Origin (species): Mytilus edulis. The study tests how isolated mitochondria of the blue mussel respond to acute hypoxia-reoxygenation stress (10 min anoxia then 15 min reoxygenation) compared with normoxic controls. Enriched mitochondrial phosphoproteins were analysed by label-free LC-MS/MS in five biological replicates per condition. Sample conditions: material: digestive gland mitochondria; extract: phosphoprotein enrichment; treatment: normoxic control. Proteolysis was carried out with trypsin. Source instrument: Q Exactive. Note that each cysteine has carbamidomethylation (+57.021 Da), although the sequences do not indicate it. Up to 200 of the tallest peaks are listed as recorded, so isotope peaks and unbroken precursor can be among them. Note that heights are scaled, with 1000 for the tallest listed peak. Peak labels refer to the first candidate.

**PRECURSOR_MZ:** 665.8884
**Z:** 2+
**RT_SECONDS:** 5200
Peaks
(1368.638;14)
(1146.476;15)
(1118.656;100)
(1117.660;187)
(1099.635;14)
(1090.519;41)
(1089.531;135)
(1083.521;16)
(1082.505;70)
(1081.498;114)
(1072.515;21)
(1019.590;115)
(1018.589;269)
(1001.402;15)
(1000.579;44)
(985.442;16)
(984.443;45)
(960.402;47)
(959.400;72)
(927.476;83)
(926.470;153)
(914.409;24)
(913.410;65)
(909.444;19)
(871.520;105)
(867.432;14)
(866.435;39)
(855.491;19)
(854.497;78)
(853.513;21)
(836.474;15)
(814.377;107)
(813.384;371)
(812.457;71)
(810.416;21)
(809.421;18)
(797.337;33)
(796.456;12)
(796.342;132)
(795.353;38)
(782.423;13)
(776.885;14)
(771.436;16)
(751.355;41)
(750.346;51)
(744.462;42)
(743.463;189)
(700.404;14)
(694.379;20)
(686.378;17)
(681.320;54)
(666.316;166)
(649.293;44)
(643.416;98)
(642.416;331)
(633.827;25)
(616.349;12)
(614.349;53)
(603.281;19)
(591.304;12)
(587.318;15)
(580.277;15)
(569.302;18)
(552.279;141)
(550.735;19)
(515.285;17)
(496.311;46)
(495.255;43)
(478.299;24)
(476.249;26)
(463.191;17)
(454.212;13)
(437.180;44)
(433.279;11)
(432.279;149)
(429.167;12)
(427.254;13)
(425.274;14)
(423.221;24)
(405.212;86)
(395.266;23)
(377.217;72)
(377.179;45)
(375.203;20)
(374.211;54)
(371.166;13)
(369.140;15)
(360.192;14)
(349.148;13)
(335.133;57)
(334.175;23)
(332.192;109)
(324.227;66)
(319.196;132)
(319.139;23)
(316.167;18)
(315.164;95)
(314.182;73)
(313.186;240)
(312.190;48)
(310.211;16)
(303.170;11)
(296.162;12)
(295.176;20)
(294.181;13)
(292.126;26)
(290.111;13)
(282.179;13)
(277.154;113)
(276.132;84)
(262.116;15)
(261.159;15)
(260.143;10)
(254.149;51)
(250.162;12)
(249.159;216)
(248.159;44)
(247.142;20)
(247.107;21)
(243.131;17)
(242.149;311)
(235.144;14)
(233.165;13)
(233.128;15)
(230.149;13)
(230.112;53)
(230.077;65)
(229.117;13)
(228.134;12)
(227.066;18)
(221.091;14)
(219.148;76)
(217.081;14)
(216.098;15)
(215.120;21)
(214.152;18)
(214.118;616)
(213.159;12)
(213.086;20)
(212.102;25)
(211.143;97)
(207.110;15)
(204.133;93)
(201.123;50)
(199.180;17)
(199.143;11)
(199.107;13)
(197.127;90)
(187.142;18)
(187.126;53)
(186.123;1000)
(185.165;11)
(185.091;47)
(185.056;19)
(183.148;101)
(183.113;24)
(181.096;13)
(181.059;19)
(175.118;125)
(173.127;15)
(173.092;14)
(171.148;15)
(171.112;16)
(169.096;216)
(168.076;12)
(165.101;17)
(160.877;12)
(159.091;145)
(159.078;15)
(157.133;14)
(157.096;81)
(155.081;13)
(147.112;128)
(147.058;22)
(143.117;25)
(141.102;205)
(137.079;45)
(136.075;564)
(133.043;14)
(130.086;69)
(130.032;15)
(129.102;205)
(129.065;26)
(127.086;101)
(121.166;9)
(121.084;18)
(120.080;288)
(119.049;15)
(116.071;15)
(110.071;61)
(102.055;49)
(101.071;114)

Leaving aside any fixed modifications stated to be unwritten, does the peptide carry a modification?
No, none to report.

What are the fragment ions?
y1 +K at 147.11, y2 +T at 248.16, y3 +A at 319.20, y4 +I at 432.28, y6 +PI at 642.42, y7 +T at 743.46, y8 +Q at 871.52, y9 +F at 1018.59, y10 +V at 1117.66, b2 +NV at 214.12, b3 +V at 313.19, y1-H2O at 129.10, y1-NH3 at 130.09, y2-H2O at 230.15, y8-H2O at 853.51, y8-NH3 at 854.50, y8-H2O 2+ at 427.25, y9-H2O at 1000.58, b3-H2O at 295.18, b3-NH3 at 296.16, a2 at 186.12, int(TPI-H2O) at 294.18, int(TPI) at 312.19, int(PII) at 324.23, int(VFQ) at 375.20, int(FQT) at 377.18, int(PIIA) at 395.27, int(TPII) at 425.27, int(VFQT) at 476.25, int(PIIAT) at 496.31, immonium Q at 101.07, immonium F at 120.08, immonium F isotope at 121.08, a2 isotope at 187.13, b2 isotope at 215.12, y4 isotope at 433.28, y6 isotope at 643.42, y7 isotope at 744.46, y9 isotope at 1019.59, y10 isotope at 1118.66

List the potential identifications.
NVVFQTPIIATK, probability 99%

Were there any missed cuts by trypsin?
No site was missed.